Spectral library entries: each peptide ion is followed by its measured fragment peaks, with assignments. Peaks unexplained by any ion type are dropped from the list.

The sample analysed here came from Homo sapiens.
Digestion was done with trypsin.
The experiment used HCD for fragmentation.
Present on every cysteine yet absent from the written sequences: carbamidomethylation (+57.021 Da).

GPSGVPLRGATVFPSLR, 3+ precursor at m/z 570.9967
120.08;0.136 <imm. F>
127.09;0.244 <a2>
129.10;0.058 <int. GV-CO>
155.08;0.148 <b2>
157.10;0.027 <int. GV>
173.13;0.022 <int. TV-CO>
175.12;0.111 <y1>
185.09;0.017 <int. PS>
201.12;0.014 <int. TV>
224.10;0.052 <b3-H2O>
236.65;0.025 <y4²⁺>
242.11;0.061 <b3>
281.13;0.018 <b4-H2O>
299.14;0.024 <b4>
367.25;0.015 <int. PLR>
370.21;0.131 <a5>
380.19;0.034 <b5-H2O>
398.20;0.044 <b5>
455.26;0.050 <y4-NH3>
472.29;0.118 <y4>
619.36;0.057 <y5>
648.88;0.030 <y12-NH3²⁺>
657.39;1.000 <y12²⁺>
706.92;0.078 <y13²⁺>
718.43;0.019 <y6>
735.43;0.319 <y14²⁺>
769.94;0.065 <y15-H2O²⁺>
778.95;0.724 <y15²⁺>
947.54;0.072 <y9>
993.55;0.026 <b11>
1086.61;0.014 <y10-NH3>
Probability correct: 99%

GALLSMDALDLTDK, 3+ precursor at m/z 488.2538
101.07;0.172 <a2>
104.05;0.196 <imm. M>
129.07;0.132 <b2>
129.10;0.169 <y1-H2O>
130.09;0.130 <y1-NH3>
147.11;0.318 <y1>
157.13;0.151 <int. AL-CO>
159.08;0.072 <int. DA-CO>
173.13;0.134 <int. LS-CO>
183.11;0.060 <int. LS-H2O>
185.13;0.072 <int. AL>
187.07;0.058 <int. DA>
191.08;0.213 <int. SM-CO>
197.13;0.134 <int. LT-H2O>
199.18;0.189 <int. LL-CO>
201.12;0.384 <int. LS>
215.14;0.060 <int. LT>
219.08;0.110 <int. SM>
227.18;0.073 <int. LL>
229.12;0.209 <int. LD>
242.15;0.508 <b3>
247.07;0.078 <int. MD>
262.14;0.350 <y2>
327.24;0.081 <a4>
334.11;0.101 <int. SMD>
355.23;0.093 <b4>
363.19;0.475 <y3>
442.27;0.062 <b5>
447.19;0.070 <int. LSMD>
476.27;0.395 <y4>
573.29;0.081 <y5-H2O>
574.28;0.076 <y5-NH3>
591.30;1.000 <y5>
704.38;0.321 <y6>
775.42;0.205 <y7>
890.45;0.233 <y8>
1108.51;0.081 <y10>
Probability correct: 99%

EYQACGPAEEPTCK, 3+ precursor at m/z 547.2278
101.07;0.170 <imm. Q>
102.06;0.292 <a1>
127.09;0.075 <int. GP-CO>
129.10;0.064 <y1-H2O>
133.04;0.157 <imm. C(cam)>
136.08;0.229 <imm. Y>
141.10;0.067 <int. PA-CO>
147.11;0.091 <y1>
155.08;0.124 <int. GP>
169.10;0.080 <int. PA>
183.08;0.081 <int. AE-H2O>
200.10;0.198 <int. QA>
201.09;0.071 <int. AE>
226.12;0.080 <int. GPA>
232.07;0.056 <int. AC>
241.08;0.107 <int. EE-H2O>
253.13;0.310 <y4²⁺>
259.09;0.095 <int. EE>
265.12;0.176 <a2>
275.10;0.158 <b2-H2O>
289.13;0.055 <y2-H2O>
292.13;0.123 <int. YQ>
298.14;0.117 <int. PAE>
307.14;0.342 <y2>
355.16;0.082 <int. GPAE>
386.15;0.052 <int. ACGP>
403.16;0.491 <b3-H2O>
408.19;0.182 <y3>
421.17;0.101 <b3>
427.18;0.059 <int. PAEE>
466.21;0.279 <y8²⁺>
474.20;0.241 <b4-H2O>
487.23;0.164 <y4-H2O>
492.21;0.063 <b4>
494.72;0.078 <y9²⁺>
505.24;1.000 <y4>
616.28;0.284 <y5-H2O>
665.28;0.058 <y12-H2O²⁺>
691.25;0.068 <b6-H2O>
692.24;0.057 <b6-NH3>
709.26;0.207 <b6>
745.32;0.145 <y6-H2O>
763.33;0.345 <y6>
834.36;0.252 <y7>
931.42;0.139 <y8>
988.44;0.120 <y9>
Probability correct: 99%